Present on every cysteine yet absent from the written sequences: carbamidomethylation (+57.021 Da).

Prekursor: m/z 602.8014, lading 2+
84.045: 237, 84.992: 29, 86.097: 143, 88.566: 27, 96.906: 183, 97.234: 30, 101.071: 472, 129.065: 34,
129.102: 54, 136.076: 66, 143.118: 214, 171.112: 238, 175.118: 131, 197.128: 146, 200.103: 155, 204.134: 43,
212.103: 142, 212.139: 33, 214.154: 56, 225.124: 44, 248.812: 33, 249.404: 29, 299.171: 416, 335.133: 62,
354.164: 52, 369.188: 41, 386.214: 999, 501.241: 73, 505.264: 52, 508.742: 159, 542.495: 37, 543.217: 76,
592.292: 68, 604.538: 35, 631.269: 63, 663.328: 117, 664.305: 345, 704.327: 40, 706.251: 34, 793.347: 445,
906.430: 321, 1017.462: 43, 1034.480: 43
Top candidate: VAQIEYDPNR (0.99)
Formula: C52H81N15O18
Calculated monoisotopic mass: 1203.5884 Da
Precursor error: -0.1 ppm
Share of listed intensity explained: 77%
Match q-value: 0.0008
Precursor neutral mass: 1203.588 Da
Assigned peaks:
84.045: imm E-H2O
86.097: imm L/I
101.071: imm Q
136.076: imm Y
143.118: a2
171.112: b2
175.118: y1
200.103: int. AQ
212.103: int. PN
299.171: b3
369.188: y3-NH3
386.214: y3
501.241: y4
508.742: y8-H2O(2+)
664.305: y5
793.347: y6
906.430: y7
1017.462: y8-NH3
1034.480: y8

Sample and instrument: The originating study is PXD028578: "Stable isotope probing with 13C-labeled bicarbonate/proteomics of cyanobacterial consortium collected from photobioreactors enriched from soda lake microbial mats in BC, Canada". Taxon: Phormidium sp. OSCR. Recorded for this sample: material: cell pellet; treatment: 13C-bicarbonate (2% 13C); setting: stirred photobioreactor, 16:8 h light:dark. Proteolysis was carried out with trypsin. Data were collected with HCD fragmentation on Q Exactive.